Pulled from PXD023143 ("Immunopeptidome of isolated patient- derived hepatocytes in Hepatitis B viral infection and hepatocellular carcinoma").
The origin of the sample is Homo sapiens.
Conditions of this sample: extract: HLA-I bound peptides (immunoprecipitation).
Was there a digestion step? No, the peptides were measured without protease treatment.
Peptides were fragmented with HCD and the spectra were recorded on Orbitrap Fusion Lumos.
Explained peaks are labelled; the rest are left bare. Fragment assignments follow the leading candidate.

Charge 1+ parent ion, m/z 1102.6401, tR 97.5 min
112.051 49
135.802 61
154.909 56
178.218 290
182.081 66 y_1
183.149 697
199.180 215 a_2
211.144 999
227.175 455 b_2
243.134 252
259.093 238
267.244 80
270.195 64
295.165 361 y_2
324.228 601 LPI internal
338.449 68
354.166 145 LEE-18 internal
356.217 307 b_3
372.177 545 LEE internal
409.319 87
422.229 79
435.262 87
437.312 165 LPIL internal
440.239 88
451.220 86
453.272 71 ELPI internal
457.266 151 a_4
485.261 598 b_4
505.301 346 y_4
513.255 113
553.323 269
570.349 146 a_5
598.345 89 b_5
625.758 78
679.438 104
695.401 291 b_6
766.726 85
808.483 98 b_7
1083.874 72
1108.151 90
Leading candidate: LLEELPILY
Est. probability: 0.99
Mods: none; Calculated monoisotopic mass: 1101.6322 Da; Precursor mass error: +0.6 ppm; Backbone bonds with an ion: 7 of 8; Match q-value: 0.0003; Taxon: Homo sapiens; Neutral mass: 1101.633 Da; Order not shown by the fragments: none